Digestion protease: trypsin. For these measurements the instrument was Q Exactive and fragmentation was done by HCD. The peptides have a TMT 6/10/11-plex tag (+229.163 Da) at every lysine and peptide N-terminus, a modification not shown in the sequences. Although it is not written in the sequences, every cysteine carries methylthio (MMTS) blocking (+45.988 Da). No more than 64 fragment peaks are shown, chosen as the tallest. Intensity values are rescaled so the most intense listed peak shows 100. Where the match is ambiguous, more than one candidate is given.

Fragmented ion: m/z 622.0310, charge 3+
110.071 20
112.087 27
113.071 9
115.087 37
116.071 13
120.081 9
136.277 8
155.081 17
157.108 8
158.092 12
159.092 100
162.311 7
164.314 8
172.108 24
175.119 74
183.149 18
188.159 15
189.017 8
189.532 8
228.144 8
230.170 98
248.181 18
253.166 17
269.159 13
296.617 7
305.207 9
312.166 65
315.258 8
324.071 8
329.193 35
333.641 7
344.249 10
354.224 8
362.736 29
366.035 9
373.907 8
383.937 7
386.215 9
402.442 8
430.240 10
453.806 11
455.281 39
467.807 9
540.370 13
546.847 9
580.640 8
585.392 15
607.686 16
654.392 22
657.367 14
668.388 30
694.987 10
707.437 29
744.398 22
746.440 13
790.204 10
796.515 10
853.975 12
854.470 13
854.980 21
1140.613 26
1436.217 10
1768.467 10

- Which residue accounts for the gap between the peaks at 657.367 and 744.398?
  gap=87.031; residue=serine (S); residue mass=87.032

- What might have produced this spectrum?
  - PQLRPLWSGAVTPGR (very high)

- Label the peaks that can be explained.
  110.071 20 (?)
112.087 27 (immonium R-NH3)
113.071 9 (?)
115.087 37 (?)
116.071 13 (?)
120.081 9 (?)
136.277 8 (?)
155.081 17 (internal PG)
157.108 8 (y1-H2O)
158.092 12 (y1-NH3)
159.092 100 (immonium W)
162.311 7 (?)
164.314 8 (?)
172.108 24 (?)
175.119 74 (y1)
183.149 18 (?)
188.159 15 (?)
189.017 8 (?)
189.532 8 (?)
228.144 8 (?)
230.170 98 (cleaved tag)
248.181 18 (?)
253.166 17 (?)
269.159 13 (?)
296.617 7 (?)
305.207 9 (?)
312.166 65 (y3-NH3)
315.258 8 (?)
324.071 8 (?)
329.193 35 (y3)
333.641 7 (?)
344.249 10 (?)
354.224 8 (b4-NH3++)
362.736 29 (b4++)
366.035 9 (?)
373.907 8 (?)
383.937 7 (?)
386.215 9 (?)
402.442 8 (?)
430.240 10 (y4)
453.806 11 (?)
455.281 39 (b2)
467.807 9 (b6++)
540.370 13 (a3)
546.847 9 (?)
580.640 8 (?)
585.392 15 (?)
607.686 16 (?)
654.392 22 (?)
657.367 14 (y7)
668.388 30 (b10++)
694.987 10 (?)
707.437 29 (b4-NH3)
744.398 22 (y8)
746.440 13 (?)
790.204 10 (?)
796.515 10 (?)
853.975 12 (?)
854.470 13 (?)
854.980 21 (?)
1140.613 26 (y11)
1436.217 10 (?)
1768.467 10 (?)

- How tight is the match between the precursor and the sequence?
  Calculated m/z: 622.0300; error: +1.6 ppm.

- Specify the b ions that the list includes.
  b2, b4, b6 and b10.

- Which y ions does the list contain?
  y1, y3, y4, y7, y8 and y11.